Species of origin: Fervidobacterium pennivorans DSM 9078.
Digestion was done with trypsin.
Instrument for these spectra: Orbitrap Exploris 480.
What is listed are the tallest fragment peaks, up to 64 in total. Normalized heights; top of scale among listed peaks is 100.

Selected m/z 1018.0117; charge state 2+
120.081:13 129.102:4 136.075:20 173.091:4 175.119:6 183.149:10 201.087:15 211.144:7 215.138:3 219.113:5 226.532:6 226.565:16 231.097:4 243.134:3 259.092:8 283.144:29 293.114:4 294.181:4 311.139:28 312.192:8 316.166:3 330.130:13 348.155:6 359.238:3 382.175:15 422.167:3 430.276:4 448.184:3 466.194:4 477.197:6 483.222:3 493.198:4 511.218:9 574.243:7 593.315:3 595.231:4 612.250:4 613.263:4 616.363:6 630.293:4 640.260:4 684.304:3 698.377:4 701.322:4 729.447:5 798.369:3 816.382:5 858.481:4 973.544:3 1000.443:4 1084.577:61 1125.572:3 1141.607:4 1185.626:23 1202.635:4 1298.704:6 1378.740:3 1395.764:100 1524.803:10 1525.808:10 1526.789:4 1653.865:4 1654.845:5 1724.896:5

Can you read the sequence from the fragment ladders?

The precursor appears at m/z 1018.0117 with charge 2+; its neutral mass is 2034.009 Da.

y ions: C-terminus first, starting mass water plus a proton (19.018):
y1 175.119: +156.101 = R
y3 359.238: +184.119 = a gap consistent with A + L/I
y4 430.276: +71.038 = A
y5 616.363: +186.087 = W
y6 729.447: +113.084 = L/I
y7 858.481: +129.034 = E
y9 1084.577: +226.096 = a gap consistent with E + P
y10 1185.626: +101.049 = T
y11 1298.704: +113.078 = L/I
y12 1395.764: +97.060 = P
y13 1524.803: +129.039 = E
y14 1653.865: +129.062 = E
y15 1724.896: +71.031 = A
From the last y ion up to MH+: 310.12 = a gap consistent with F + Y

Take a proton (1.007) as the start and read the b series from the N-terminus:
b2 311.139: +310.132 = a gap consistent with F + Y
b3 382.175: +71.036 = A
b4 511.218: +129.043 = E
b5 640.260: +129.042 = E

Combined: (310.132 Da)AEEPLT(226.096 Da)ELWA(184.119 Da)R. These steps give only the mass of each gap. Each L may be isoleucine.

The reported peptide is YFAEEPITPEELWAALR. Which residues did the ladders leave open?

YF weighs 310.132, for the gap of 310.132.
PE weighs 226.095, for the gap of 226.096.
AL weighs 184.121, for the gap of 184.119.
The whole peptide comes to 2034.010 Da, against 2034.009 measured.

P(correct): 99%
Ions assigned:
imm. F 120.08
imm. Y 136.08
internal-AE-28 173.09
y1 175.12
internal-PI-28 183.15
internal-AE 201.09
internal-PI 211.14
internal-IT 215.14
internal-FA 219.11
internal-EE-28 231.10
internal-EL 243.13
internal-EE 259.09
a2 283.14
internal-PIT-18 294.18
b2 311.14
internal-PIT 312.19
internal-AEE 330.13
internal-FAE 348.16
y3 359.24
b3 382.18
y4 430.28
internal-FAEE 477.20
a4 483.22
b4 511.22
y10^2 593.32
y5 616.36
b5 640.26
y12^2 698.38
y6 729.45
y7 858.48
y9 1084.58
y10 1185.63
y11 1298.70
y12-17 1378.74
y12 1395.76
y13 1524.80
y13 13C 1525.81
y14 1653.87
y15 1724.90